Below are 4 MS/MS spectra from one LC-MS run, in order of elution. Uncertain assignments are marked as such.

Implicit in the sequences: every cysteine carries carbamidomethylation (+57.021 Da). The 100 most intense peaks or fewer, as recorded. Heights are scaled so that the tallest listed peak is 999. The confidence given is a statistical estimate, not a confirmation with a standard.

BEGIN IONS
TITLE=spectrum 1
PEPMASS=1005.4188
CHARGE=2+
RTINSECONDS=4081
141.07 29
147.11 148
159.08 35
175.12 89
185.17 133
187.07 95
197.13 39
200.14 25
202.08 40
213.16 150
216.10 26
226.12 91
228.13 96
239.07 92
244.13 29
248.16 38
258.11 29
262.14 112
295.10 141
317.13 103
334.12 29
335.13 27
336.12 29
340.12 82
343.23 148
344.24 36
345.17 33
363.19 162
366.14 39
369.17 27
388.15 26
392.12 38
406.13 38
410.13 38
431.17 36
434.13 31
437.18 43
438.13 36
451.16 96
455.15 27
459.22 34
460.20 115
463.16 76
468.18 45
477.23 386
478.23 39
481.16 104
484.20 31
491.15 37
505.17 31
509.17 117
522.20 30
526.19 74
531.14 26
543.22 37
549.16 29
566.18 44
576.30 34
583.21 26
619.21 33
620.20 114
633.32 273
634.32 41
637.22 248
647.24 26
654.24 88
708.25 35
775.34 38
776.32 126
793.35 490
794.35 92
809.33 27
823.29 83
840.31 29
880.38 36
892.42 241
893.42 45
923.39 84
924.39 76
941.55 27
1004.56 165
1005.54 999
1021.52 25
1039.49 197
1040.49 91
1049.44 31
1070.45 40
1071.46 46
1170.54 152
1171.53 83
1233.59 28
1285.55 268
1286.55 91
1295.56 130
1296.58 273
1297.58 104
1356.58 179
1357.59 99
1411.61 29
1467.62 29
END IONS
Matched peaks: y1+ 147.11 | y2+ 262.14 | y3+ 363.19 | y4+ 477.23 | y5+ 576.30 | y6+ 633.32 | y7+ 793.35 | y8+ 892.42 | y9+ 1039.49 | y11+ 1285.55 | y12+ 1356.58 | b2+ 187.07 | b3+ 258.11 | b6+ 526.19 | b7+ 654.24 | b9+ 840.31 | y2-H2O+ 244.13 | y3-H2O+ 345.17 | y4-H2O+ 459.22 | y4-NH3+ 460.20 | y7-H2O+ 775.34 | y7-NH3+ 776.32 | y13-NH3+ 1467.62 | b6-NH3+ 509.17 | b7-NH3+ 637.22 | b8-NH3+ 708.25 | b9-NH3+ 823.29 | a2+ 159.08 | internal NT 216.10 | internal VCG 317.13 | internal AN[Ammonia-loss]GN 340.12 | internal CGVN 431.17 | y4+ isotope 478.23 | y6+ isotope 634.32 | y7+ isotope 794.35 | y8+ isotope 893.42 | y9+ isotope 1040.49 | y11+ isotope 1286.55 | y12+ isotope 1357.59
Match: ADAN[Ammonia-loss]GNQADMFVCGVNTDK (40%); or ADANGN[Ammonia-loss]QADMFVCGVNTDK (25%); or ADANGNQ[Ammonia-loss]ADMFVCGVNTDK (10%)

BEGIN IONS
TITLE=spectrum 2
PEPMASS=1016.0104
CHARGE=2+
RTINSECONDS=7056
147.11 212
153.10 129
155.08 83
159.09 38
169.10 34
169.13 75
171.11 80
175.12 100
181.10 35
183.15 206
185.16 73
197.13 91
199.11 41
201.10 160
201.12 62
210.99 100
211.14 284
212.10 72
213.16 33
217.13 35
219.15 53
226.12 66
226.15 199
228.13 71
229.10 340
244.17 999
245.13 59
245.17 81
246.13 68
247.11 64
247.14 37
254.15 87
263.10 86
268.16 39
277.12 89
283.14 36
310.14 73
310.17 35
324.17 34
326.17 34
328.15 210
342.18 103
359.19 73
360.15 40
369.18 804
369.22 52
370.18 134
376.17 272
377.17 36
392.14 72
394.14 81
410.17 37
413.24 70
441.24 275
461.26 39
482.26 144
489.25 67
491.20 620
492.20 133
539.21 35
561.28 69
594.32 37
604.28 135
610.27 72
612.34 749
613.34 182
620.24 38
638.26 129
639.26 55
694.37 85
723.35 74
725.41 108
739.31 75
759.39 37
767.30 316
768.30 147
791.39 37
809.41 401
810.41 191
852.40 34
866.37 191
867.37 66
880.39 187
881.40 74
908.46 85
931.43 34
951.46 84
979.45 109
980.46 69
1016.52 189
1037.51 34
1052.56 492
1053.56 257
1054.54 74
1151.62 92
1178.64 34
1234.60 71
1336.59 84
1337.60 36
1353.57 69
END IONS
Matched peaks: y1+ 147.11 | y2+ 244.17 | y3+ 359.19 | y6+ 612.34 | y7+ 725.41 | y10+ 1052.56 | y11+ 1151.62 | b2+ 211.14 | b3+ 342.18 | b4+ 489.25 | b5+ 604.28 | b7+ 880.39 | b8+ 979.45 | y2-H2O+ 226.15 | y4-NH3+ 441.24 | y6-H2O+ 594.32 | b3-H2O+ 324.17 | a2+ 183.15 | a4+ 461.26 | a7+ 852.40 | a8+ 951.46 | internal PGV 254.15 | internal LPG 268.16 | internal PTE-H2O 310.14 | internal EVP 326.17 | internal PTE 328.15 | internal PGVD 369.18 | internal PMF 376.17 | internal N[Deamidated]FE 392.14 | internal MFN[Deamidated] 394.14 | internal FN[Deamidated]F 410.17 | internal PMFN[Deamidated] 491.20 | internal PMFN[Deamidated]F 638.26 | internal PMFN[Deamidated]FE 767.30 | y2+ isotope 245.17 | internal PGVD isotope 370.18 | internal PMF isotope 377.17 | internal PMFN[Deamidated] isotope 492.20 | y6+ isotope 613.34 | internal PMFN[Deamidated]F isotope 639.26 | internal PMFN[Deamidated]FE isotope 768.30 | b7+ isotope 881.40 | b8+ isotope 980.46 | y10+ isotope 1053.56
Match: IPMFN[Deamidated]FEVPTELPGVDPK (99%)
Calculated mass: 2030.0071 Da; Precursor mass error: -0.4 ppm

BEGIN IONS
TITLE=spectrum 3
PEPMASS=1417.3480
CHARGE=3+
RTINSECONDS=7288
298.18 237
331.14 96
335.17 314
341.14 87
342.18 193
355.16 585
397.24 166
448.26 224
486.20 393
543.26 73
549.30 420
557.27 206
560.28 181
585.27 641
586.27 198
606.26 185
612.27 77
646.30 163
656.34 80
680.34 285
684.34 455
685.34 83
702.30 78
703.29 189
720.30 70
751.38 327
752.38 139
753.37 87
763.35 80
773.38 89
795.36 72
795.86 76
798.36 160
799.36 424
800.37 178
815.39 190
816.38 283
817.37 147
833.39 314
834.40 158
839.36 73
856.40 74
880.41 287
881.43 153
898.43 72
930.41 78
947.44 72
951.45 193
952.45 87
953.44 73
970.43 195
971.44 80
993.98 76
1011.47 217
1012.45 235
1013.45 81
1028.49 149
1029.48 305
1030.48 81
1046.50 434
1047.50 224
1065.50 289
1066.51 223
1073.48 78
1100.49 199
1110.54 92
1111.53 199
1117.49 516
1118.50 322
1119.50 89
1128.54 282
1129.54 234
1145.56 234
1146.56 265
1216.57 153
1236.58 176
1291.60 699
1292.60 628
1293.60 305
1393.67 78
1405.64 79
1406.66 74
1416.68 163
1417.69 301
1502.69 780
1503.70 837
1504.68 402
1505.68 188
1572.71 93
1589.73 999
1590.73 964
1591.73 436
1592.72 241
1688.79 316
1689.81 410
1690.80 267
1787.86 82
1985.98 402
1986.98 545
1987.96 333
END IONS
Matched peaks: y3+ 335.17 | y4+ 448.26 | y5+ 549.30 | y6+ 680.34 | y7+ 751.38 | y8+ 880.41 | y9+ 951.45 | y10+ 1065.50 | y12+ 1291.60 | y12++ 646.30 | y13+ 1405.64 | y14+ 1502.69 | y15+ 1589.73 | y15++ 795.36 | y16+ 1688.79 | y17+ 1787.86 | y19+ 1985.98 | b3+ 331.14 | b5+ 606.26 | b6+ 720.30 | b7+ 833.39 | b8+ 947.44 | b9+ 1046.50 | b10+ 1145.56 | y15-NH3+ 1572.71 | b6-H2O+ 702.30 | b6-NH3+ 703.29 | b7-H2O+ 815.39 | b8-NH3+ 930.41 | b9-H2O+ 1028.49 | b9-NH3+ 1029.48 | b10-NH3+ 1128.54 | internal PTV 298.18 | internal NPE 341.14 | internal NIN 342.18 | internal PEQ 355.16 | internal PTVV 397.24 | internal PEQM 486.20 | internal PEQMV 585.27 | internal PEQMVV 684.34 | internal PEQMV isotope 586.27 | internal PEQMVV isotope 685.34 | y7+ isotope 752.38 | y15++ isotope 795.86 | b7+ isotope 834.40 | y9+ isotope 952.45 | b9-NH3+ isotope 1030.48 | b9+ isotope 1047.50 | y10+ isotope 1066.51 | b10-NH3+ isotope 1129.54 | b10+ isotope 1146.56 | y12+ isotope 1292.60 | y12+ 2nd isotope 1293.60 | y14+ isotope 1503.70 | y15+ isotope 1590.73 | y15+ 2nd isotope 1591.73 | y15+ 3rd isotope 1592.72 | y19+ isotope 1986.98
Match: SWGFQNINVVPEQMVVDGNFPTVVSPNPENAEAMTLGMK as its M+3 isotope (80%); or SWGFQNINVVPEQMVVDGN[Deamidated]FPTVVSPNPENAEAMTLGMK as its M+2 isotope (10%); or SWGFQNINVVPEQ[Deamidated]MVVDGNFPTVVSPNPENAEAMTLGMK as its M+2 isotope (10%)

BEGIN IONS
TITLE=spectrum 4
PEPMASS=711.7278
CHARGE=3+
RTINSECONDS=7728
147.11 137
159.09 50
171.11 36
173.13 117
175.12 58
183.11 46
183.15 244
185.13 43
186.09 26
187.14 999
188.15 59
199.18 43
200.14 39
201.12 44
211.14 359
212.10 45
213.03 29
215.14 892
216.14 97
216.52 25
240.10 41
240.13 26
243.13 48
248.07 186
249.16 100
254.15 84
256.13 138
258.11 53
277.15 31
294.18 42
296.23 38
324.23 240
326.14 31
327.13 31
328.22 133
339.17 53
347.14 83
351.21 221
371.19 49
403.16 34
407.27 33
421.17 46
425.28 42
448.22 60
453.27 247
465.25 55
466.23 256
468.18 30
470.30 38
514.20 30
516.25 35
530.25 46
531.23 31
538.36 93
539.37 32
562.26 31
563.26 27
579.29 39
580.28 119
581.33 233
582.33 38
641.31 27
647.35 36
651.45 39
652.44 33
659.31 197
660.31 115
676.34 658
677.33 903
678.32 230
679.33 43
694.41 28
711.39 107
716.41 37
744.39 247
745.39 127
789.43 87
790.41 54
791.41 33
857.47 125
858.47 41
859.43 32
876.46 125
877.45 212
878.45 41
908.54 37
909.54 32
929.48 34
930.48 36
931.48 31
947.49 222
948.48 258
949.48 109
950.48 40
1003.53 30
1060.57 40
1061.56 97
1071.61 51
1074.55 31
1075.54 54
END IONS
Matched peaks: y1+ 147.11 | y2+ 294.18 | y3+ 351.21 | y4+ 466.23 | y5+ 580.28 | y6+ 677.33 | y6++ 339.17 | y7+ 790.41 | y8+ 877.45 | y9+ 948.48 | y10+ 1061.56 | b2+ 215.14 | b3+ 328.22 | b4+ 425.28 | b5+ 538.36 | b6+ 651.45 | b8+ 908.54 | b9+ 1071.61 | y2-NH3+ 277.15 | y4-H2O+ 448.22 | y8-H2O+ 859.43 | y9-H2O+ 930.48 | b4-H2O+ 407.27 | a2+ 187.14 | precursor+++ 711.39 | internal SL-CO 173.13 | internal SL-H2O 183.11 | internal LP-CO 183.15 | internal IA 185.13 | internal SL 201.12 | internal LP 211.14 | internal PN 212.10 | internal EQ-H2O 240.10 | internal IE 243.13 | internal EQ 258.11 | internal LLP 324.23 | internal PNN[Deamidated] 327.13 | internal IEQ 371.19 | internal EQY-H2O 403.16 | internal EQY 421.17 | internal PLIE 453.27 | internal PLIEQ 581.33 | internal PLIEQY 744.39 | a2+ isotope 188.15 | b2+ isotope 216.14 | internal PLIEQY isotope 745.39 | y7+ isotope 791.41 | y8+ isotope 878.45 | b8+ isotope 909.54 | y9-H2O+ isotope 931.48 | y9+ isotope 949.48 | y9+ 2nd isotope 950.48
Match: TLLPLIEQYIASLPNN[Deamidated]GFK as its M+1 isotope (55%); or TLLPLIEQYIASLPN[Deamidated]NGFK as its M+1 isotope (35%)

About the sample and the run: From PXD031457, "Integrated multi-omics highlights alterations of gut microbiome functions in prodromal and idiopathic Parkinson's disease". Fecal proteins reduced (DTT), alkylated (iodoacetamide), SP3 bead clean-up, trypsin digestion, two peptide elution fractions; nanoLC on Acclaim PepMap C18 coupled via TriVersa NanoMate to Q Exactive HF, full MS 350-1550 m/z at 120,000 resolution, label-free. Conditions of this sample: organism: human gut metagenome; material: feces. Digestion enzyme: trypsin. Recorded on Q Exactive HF.